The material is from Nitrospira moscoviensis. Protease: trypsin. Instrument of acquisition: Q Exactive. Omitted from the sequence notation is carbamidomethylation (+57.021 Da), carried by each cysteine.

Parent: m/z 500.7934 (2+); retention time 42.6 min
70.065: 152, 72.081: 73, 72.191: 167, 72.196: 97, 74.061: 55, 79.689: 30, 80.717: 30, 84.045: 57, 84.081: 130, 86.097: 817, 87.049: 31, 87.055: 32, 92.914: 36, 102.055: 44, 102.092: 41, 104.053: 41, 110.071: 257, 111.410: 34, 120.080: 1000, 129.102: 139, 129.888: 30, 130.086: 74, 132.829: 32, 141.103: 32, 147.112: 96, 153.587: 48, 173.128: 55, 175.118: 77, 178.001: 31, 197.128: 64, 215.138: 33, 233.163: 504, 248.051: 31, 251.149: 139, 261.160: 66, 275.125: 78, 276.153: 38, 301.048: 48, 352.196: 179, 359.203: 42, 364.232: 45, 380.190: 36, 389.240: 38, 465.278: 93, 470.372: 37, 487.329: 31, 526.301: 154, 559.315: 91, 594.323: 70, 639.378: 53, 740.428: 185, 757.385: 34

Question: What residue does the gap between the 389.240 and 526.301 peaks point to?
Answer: It works out to 137.061, which fits histidine (H) (residue mass 137.059).

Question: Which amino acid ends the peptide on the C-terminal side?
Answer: Lysine (K).

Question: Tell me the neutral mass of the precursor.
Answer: The m/z less the proton mass (1.00728), all multiplied by 2, is 999.572 Da.

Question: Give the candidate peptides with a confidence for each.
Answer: FLTIHLEK [0.99]

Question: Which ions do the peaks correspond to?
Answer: [(74.061, "imm T"), (84.045, "imm E-H2O"), (84.081, "imm K-NH3"), (86.097, "imm L/I"), (102.055, "imm E"), (110.071, "imm H"), (120.080, "imm F"), (129.102, "y_1-H2O"), (130.086, "y_1-NH3"), (147.112, "y_1"), (197.128, "internal LT-H2O"), (215.138, "internal LT"), (233.163, "a_2"), (251.149, "internal IH"), (261.160, "b_2"), (276.153, "y_2"), (352.196, "internal TIH"), (364.232, "internal IHL"), (380.190, "internal HLE"), (389.240, "y_3"), (465.278, "internal LTIH"), (526.301, "y_4"), (639.378, "y_5"), (740.428, "y_6")]